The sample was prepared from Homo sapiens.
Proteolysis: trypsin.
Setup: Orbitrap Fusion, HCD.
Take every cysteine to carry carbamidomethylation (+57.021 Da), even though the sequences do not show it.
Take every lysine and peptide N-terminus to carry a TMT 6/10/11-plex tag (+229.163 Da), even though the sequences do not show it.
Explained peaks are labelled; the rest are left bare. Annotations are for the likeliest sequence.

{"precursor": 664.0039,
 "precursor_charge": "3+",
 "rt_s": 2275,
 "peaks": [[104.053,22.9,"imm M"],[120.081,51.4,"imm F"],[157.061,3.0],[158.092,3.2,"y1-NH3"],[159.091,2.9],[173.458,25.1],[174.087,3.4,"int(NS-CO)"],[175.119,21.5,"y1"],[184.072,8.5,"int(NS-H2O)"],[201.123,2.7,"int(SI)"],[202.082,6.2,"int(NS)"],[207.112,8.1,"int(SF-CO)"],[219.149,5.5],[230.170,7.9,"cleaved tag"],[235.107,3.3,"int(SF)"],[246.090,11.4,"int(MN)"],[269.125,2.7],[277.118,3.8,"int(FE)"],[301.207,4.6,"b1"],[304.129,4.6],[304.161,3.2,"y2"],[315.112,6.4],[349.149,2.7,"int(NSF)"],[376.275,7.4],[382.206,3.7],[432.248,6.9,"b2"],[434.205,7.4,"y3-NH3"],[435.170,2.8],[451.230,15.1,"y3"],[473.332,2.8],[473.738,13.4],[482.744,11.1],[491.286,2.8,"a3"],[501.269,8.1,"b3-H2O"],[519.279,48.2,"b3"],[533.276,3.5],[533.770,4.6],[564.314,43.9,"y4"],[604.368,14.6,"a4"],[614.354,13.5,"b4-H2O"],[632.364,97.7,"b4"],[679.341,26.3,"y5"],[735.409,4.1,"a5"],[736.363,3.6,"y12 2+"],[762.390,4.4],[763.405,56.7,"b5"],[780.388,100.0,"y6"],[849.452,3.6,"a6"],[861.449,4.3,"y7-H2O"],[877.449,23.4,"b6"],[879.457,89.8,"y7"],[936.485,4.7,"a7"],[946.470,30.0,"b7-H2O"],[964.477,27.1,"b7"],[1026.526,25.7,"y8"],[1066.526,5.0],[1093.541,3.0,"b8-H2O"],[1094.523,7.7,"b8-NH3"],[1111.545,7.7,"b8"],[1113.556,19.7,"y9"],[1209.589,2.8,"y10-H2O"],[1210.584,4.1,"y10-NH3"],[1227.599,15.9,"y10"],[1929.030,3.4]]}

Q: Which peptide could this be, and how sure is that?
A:
#1 AMSIMNSFVTDIFER [0.99]